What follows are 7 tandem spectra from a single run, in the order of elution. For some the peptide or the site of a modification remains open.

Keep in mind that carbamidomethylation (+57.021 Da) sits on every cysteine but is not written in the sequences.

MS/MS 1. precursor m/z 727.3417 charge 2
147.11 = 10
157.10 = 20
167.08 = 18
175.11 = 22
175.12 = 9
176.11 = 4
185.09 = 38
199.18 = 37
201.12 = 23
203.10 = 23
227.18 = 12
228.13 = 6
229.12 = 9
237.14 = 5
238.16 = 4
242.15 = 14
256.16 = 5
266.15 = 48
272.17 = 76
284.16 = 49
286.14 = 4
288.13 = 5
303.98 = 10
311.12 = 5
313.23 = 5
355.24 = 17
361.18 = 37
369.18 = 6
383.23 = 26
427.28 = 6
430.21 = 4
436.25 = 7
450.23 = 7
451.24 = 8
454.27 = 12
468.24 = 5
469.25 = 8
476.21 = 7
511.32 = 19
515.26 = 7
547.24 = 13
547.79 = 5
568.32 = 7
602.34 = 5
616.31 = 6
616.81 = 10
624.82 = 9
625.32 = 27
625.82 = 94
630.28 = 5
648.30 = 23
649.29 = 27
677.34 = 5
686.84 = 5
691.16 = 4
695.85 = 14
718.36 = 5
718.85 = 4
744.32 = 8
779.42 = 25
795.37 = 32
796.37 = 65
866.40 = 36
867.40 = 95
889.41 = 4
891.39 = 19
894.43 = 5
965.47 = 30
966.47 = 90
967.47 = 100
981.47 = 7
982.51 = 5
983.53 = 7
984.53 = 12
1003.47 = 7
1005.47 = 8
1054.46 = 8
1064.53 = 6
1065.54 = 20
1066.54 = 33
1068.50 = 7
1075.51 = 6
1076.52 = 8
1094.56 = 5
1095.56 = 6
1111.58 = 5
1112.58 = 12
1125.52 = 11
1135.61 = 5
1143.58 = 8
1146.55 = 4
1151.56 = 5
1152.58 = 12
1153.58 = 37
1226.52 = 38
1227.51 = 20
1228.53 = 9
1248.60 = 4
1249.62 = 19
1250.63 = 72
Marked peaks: y1 175.12; a2 199.18; b2 227.18; y2 272.17; y4 515.26; y5 630.28; y6 744.32; y7 891.39; y8 1054.46; y10 1226.52
Peptide call: IIGDYFNDQDPR at M+1
Chance of being right: 90%
Also possible: none close
Intensity explained: 12%

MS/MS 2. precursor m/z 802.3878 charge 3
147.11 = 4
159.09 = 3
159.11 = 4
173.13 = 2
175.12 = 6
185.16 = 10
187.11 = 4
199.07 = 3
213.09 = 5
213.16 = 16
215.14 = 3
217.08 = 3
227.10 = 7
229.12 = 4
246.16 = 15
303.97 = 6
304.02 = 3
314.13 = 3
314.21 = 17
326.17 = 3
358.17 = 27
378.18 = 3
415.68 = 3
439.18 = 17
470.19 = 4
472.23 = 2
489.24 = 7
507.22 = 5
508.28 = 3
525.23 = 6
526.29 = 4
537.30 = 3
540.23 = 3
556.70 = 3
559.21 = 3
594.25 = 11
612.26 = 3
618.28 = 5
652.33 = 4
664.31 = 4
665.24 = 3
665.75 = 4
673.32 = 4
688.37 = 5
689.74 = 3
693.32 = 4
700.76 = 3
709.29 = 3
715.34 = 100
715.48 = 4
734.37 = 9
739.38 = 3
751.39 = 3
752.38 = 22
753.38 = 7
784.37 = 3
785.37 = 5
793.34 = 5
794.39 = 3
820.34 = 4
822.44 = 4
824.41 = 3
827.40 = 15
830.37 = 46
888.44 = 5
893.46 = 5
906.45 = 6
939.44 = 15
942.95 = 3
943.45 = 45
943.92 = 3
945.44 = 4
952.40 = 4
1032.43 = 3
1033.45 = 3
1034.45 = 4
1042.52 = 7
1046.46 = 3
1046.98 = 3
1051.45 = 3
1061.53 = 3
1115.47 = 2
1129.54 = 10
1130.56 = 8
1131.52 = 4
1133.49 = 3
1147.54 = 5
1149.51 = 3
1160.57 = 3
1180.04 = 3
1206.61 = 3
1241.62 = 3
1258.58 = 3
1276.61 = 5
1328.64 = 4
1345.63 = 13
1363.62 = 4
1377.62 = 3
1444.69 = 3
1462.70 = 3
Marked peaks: internal SV-CO 159.11; y1 175.12; a2 185.16; internal SV 187.11; internal SE-H2O 199.07; internal PD 213.09; b2 213.16; internal LT 215.14; internal SE 217.08; internal PE 227.10; internal LD 229.12; y2 246.16; internal TPD 314.13; b3 314.21; y6^2 358.17; y7^2 415.68; internal PDPE 439.18; internal DPEQ 470.19; y8^2 472.23; y4 489.24; b5-H2O 508.28; internal PGPGSE 525.23; b5 526.29; y5 618.28; y12-H2O^2 664.31; y12^2 673.32; y13-NH3^2 693.32; y6 715.34; b7-H2O 734.37; b7 752.38; y16^2 827.40; y7 830.37; b9-H2O 888.44; b9 906.45; y8 943.45; y9 1042.52; y20^2 1046.46; y10 1129.54; b12 1147.54; y11 1258.58; b13 1276.61; y12 1345.63; b14 1363.62; b15-H2O 1444.69; b15 1462.70
Peptide call: VLTPDPEPGPGSESVLDPEQDAR
Chance of being right: 75%
Also possible: none close

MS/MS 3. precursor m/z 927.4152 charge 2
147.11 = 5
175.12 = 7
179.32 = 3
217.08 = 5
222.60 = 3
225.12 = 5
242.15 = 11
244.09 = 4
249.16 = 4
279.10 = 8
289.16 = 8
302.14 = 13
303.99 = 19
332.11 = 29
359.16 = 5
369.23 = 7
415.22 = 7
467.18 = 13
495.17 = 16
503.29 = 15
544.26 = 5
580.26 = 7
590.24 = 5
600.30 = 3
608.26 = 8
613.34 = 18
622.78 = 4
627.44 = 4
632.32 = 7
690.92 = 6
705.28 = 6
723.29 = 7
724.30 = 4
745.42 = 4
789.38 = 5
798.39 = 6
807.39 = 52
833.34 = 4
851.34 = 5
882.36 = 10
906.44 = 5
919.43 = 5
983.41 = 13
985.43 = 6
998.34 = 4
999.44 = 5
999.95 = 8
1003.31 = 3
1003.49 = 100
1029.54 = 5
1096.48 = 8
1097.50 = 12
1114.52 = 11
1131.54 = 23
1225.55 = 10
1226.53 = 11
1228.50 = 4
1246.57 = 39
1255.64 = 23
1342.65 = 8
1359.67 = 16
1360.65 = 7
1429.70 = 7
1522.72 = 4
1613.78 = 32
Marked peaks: -
Peptide call: no reliable match

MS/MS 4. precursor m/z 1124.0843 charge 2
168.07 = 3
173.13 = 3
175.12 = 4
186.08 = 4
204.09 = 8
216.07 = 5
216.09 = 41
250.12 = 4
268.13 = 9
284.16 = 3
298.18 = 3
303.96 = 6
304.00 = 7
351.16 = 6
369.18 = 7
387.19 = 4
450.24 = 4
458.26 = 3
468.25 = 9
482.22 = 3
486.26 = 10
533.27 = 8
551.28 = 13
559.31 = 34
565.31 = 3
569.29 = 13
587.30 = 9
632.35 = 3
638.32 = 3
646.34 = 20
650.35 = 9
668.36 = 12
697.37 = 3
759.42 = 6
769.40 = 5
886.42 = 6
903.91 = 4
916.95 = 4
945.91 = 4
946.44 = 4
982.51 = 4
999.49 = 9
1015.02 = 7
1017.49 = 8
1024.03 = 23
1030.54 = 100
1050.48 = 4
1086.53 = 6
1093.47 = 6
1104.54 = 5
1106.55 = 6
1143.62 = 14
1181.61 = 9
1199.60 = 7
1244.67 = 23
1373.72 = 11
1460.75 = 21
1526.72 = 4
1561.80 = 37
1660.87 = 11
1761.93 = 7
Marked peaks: a2 173.13; b3 298.18; internal PSTT 387.19; b5-H2O 468.25; b5 486.26; y5 559.31; b6-H2O 569.29; b6 587.30; y6 646.34; b7-H2O 668.36; y7 759.42; y20-H2O^2 1015.02; y20^2 1024.03; y10 1030.54; b11-H2O 1086.53; b11 1104.54; y11 1143.62; b12-H2O 1199.60; y12 1244.67; y13 1373.72; y14 1460.75; y15 1561.80; y16 1660.87
Peptide call: SLPSTTVTSETLPSSLSPSVEK
Chance of being right: 99%
Also possible: none close
Intensity explained: 61%

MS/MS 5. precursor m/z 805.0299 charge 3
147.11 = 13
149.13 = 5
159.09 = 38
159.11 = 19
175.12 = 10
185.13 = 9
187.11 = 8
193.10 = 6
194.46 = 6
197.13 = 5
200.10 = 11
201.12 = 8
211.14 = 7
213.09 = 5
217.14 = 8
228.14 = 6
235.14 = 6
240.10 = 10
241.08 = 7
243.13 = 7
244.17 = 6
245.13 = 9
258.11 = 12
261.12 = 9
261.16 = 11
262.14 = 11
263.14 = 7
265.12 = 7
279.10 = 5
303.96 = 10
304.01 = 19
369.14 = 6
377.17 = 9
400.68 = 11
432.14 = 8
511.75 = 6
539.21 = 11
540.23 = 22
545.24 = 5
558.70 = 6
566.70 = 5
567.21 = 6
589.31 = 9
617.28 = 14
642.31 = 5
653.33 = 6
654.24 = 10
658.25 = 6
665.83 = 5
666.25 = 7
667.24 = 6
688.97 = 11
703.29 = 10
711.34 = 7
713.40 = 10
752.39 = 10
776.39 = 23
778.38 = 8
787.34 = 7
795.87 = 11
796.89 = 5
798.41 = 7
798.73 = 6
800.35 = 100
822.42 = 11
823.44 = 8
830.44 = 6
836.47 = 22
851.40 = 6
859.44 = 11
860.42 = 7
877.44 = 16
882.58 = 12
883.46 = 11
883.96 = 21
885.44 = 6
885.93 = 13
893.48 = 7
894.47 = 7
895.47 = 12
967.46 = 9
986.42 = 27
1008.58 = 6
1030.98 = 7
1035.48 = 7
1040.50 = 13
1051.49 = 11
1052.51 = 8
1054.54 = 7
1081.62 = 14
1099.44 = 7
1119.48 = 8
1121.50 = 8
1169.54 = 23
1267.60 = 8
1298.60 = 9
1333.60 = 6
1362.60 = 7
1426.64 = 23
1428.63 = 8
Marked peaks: y1 147.11; W immonium 159.09; y2 262.14; b2 279.10; y3 377.17; y6^2 400.68; b8-H2O^2 511.75; internal PYYD 539.21; y4 540.23; internal PYYDD 654.24; y5 703.29; b6 776.39; y6 800.35; b7-H2O 859.44; b7-NH3 860.42; b7 877.44; y7 986.42; b8 1040.50; b9 1169.54; b10 1298.60; b11 1426.64
Peptide call: YDDRLLTYEEQWPYYDDK at M+1
Chance of being right: 99%
Also possible: none close
Intensity explained: 37%

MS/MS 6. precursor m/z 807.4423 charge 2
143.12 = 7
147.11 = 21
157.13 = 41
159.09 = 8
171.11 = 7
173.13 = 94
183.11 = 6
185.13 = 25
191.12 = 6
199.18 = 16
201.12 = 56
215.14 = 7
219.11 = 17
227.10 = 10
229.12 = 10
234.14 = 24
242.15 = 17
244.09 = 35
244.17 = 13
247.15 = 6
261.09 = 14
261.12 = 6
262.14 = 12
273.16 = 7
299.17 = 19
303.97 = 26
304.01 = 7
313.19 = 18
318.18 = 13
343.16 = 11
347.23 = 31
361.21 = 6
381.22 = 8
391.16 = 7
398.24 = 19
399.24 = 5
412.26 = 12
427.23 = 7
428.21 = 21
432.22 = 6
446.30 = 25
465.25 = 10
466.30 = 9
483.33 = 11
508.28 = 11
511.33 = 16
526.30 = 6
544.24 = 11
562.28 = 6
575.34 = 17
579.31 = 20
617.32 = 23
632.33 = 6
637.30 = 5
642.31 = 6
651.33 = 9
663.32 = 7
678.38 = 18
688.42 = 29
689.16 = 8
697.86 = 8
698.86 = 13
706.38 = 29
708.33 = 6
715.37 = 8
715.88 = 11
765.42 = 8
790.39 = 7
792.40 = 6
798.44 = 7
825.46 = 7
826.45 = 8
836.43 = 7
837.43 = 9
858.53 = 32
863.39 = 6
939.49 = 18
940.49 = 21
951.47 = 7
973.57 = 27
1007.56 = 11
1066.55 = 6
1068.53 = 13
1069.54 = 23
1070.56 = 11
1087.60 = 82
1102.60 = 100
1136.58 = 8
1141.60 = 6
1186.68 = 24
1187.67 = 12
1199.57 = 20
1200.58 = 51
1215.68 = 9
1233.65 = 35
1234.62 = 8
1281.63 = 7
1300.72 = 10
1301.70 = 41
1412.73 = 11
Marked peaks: y1 147.11; a2 157.13; b2 185.13; y2 234.14; b3 313.19; internal QN[Deamidated]V 343.16; y3 347.23; b4 428.21; y4 446.30; y5 575.34; y6 688.42; y13-H2O^2 706.38; precursor-H2O^2 798.44; y8 858.53; y9 973.57; y10-NH3 1070.56; y10 1087.60; y12 1301.70; y13-NH3 1412.73
Peptide call: AIQN[Deamidated]VNDGILEVLSK
Chance of being right: 98%
Also possible: none close
Intensity explained: 30%

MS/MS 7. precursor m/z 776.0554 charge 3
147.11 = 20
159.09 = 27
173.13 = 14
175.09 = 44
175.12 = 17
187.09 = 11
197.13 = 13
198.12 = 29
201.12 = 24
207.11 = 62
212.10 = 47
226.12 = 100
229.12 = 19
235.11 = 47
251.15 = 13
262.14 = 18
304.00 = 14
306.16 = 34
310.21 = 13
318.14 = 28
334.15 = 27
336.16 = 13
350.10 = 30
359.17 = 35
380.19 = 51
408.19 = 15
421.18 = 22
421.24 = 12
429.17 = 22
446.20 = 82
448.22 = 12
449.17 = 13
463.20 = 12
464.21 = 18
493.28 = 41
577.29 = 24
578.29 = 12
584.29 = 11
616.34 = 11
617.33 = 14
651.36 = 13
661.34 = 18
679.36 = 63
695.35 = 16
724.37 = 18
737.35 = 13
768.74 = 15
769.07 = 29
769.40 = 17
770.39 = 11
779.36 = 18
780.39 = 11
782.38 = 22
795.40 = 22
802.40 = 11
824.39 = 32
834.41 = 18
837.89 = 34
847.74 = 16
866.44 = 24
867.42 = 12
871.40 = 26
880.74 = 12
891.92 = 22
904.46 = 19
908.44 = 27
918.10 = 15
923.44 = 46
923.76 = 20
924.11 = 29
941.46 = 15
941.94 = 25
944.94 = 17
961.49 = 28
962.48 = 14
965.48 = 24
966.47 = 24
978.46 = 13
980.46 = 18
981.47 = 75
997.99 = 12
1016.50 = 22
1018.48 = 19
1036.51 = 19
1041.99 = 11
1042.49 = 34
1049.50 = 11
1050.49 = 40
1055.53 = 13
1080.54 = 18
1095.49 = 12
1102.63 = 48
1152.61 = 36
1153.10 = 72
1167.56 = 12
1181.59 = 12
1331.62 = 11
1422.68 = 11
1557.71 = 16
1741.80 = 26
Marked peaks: y1 147.11; W immonium 159.09; y2 262.14; b3 380.19; y3-H2O 446.20; y3 464.21; b4 493.28; y4 577.29; a5 651.36; b5 679.36; y5 724.37; precursor-NH3^3 770.39; y6 795.40; y7 866.44; b7 904.46; y16-H2O^2 908.44; b8 961.49; y17-NH3^2 965.48; y8 981.47; y9 1080.54; y10 1181.59; y13 1422.68
Peptide call: IEHLWPQGPSTVDAAFLW[Oxidation]DK
Chance of being right: 75%
Also possible: none close

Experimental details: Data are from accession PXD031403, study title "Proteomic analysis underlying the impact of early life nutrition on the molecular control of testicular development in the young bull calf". In terms of species, the sample is from Bos taurus. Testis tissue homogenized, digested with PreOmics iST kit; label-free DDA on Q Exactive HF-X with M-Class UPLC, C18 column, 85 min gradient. Recorded for this sample: material: testes parenchyma. The digestion used trypsin. The experiment used HCD for fragmentation.